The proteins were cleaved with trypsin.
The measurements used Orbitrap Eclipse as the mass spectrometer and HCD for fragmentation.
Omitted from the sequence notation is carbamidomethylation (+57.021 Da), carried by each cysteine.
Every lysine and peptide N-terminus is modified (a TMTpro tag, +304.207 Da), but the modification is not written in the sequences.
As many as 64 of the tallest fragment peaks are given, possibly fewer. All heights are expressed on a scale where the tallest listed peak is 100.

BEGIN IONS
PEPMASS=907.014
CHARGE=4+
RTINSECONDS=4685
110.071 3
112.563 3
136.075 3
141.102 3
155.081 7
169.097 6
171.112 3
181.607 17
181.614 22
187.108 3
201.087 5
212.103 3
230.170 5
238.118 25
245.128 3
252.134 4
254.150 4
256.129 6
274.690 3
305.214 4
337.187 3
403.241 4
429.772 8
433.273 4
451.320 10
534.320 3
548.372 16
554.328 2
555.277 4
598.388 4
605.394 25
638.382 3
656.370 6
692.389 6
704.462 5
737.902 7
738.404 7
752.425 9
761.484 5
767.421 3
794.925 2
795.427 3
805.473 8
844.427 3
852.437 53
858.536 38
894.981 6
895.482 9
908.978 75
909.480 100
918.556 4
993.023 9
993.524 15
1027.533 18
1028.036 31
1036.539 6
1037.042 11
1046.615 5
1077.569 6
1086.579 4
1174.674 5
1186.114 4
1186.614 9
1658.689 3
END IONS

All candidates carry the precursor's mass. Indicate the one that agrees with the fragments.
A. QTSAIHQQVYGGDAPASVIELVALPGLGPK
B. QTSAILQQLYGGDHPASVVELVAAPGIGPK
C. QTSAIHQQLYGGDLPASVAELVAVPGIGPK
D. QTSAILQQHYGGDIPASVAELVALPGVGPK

Final answer: D, QTSAILQQHYGGDIPASVAELVALPGVGPK. For the b and y ions, the match counts are 8 for A, 14 for B, 16 for C and 23 for D.

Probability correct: 99%
Peaks accounted for:
110.071 imm(H)
136.075 imm(Y)
141.102 PA-CO internal
155.081 PG internal
169.097 PA internal
171.112 VA internal
187.108 SV internal
201.087 AE internal
238.118 PAS-H2O internal
254.150 PGV internal
256.129 PAS internal
274.690 y2^2
305.214 whole tag
429.772 y6^2
433.273 b1
451.320 y1
534.320 b2
548.372 y2
555.277 PASVAE internal
605.394 y3
656.370 b9^2
692.389 b4
704.462 y4
737.902 b10^2
738.404 b10^2 isotope
761.484 y5
794.925 b12^2
795.427 b12^2 isotope
805.473 b5
852.437 b13^2
858.536 y6
908.978 b14^2
909.480 b14^2 isotope
918.556 b6
993.023 b16^2
993.524 b16^2 isotope
1027.533 b17-H2O^2
1028.036 b17-NH3^2
1036.539 b17^2
1037.042 b17^2 isotope
1046.615 b7
1077.569 b18-NH3^2
1174.674 b8
1186.114 b20^2
1186.614 b20^2 isotope